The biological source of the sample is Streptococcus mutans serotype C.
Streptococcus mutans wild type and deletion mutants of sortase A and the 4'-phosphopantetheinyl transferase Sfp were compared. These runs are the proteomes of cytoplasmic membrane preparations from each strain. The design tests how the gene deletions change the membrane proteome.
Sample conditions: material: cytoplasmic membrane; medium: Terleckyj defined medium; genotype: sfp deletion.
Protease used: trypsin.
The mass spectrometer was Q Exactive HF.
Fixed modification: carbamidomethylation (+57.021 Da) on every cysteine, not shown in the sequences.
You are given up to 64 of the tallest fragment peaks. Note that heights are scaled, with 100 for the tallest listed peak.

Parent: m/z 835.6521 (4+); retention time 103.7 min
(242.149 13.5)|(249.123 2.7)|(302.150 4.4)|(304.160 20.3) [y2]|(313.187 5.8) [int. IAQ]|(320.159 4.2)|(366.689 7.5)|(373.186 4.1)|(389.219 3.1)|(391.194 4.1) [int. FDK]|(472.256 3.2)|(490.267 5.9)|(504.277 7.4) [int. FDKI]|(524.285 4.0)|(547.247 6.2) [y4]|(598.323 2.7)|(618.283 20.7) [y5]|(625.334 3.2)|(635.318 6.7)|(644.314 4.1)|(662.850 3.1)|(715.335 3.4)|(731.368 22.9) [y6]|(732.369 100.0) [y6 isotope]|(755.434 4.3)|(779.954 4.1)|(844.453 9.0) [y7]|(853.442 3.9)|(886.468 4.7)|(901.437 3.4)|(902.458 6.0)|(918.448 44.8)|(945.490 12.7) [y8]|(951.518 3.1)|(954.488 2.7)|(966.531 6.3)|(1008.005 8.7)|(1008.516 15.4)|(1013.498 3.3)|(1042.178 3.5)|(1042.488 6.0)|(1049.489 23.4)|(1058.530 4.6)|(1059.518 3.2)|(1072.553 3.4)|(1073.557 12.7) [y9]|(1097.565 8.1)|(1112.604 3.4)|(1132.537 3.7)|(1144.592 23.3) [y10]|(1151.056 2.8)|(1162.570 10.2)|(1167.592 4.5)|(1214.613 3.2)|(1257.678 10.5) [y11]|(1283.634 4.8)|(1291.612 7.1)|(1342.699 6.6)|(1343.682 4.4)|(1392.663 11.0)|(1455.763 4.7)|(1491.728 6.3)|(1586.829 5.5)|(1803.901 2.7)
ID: LTSDAQTGHQMTYQEFDKIAQTLIAQDER isolated at M+1
Certainty: 40%
Could also be: LTSDAQTGHQMTYQ[+0.9840]EFDKIAQTLIAQDER, 30%; LTSDAQ[+0.9840]TGHQMTYQEFDKIAQTLIAQDER, 5%; LTSDAQTGHQ[+0.9840]MTYQEFDKIAQTLIAQDER, 5%
Neutral mass: 3338.579 Da (M+1 peak)